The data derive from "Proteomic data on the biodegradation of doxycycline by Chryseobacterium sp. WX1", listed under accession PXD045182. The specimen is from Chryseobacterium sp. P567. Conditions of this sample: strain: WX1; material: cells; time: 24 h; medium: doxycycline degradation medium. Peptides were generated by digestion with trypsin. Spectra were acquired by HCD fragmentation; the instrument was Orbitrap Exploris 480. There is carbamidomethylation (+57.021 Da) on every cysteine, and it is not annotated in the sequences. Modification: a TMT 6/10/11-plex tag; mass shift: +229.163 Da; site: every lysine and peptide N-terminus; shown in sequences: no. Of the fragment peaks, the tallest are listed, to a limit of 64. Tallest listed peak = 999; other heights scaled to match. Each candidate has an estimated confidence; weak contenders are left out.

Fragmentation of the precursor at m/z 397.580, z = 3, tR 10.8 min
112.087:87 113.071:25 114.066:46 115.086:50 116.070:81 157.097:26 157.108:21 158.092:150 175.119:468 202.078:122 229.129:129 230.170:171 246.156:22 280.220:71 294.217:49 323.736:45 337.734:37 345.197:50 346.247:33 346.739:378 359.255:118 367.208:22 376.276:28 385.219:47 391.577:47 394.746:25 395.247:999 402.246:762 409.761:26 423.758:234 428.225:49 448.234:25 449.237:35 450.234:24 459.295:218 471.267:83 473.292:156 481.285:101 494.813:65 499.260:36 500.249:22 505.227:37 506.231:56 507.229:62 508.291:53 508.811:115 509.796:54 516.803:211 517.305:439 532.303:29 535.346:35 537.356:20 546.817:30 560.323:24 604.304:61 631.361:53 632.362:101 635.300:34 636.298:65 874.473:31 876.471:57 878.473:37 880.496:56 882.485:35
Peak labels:
- 175.119: y1+
- 246.156: y2+
- 402.246: y4+
- 604.304: y6+
- 294.217: b1++
- 337.734: b2++
- 395.247: b3++
- 423.758: b4++
- 473.292: b5++
- 508.811: b6++
- 157.108: y1-H2O+
- 158.092: y1-NH3+
- 229.129: y2-NH3+
- 385.219: y4-NH3+
- 500.249: y5-NH3+
- 391.577: precursor-H2O+++
- 157.097: int(GV)
- 112.087: imm R-NH3
- 230.170: cleaved tag
Sequence: KSN[Deamidated]GVAR [99%]
Elemental formula: C45[13C]8H93N13[15N]2O15
Theoretical neutral mass: 1189.7185 Da
Matched intensity: 52%
Cleavages seen: 6 of 6
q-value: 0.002
Measured neutral mass: 1189.718 Da
Order taken from the database: none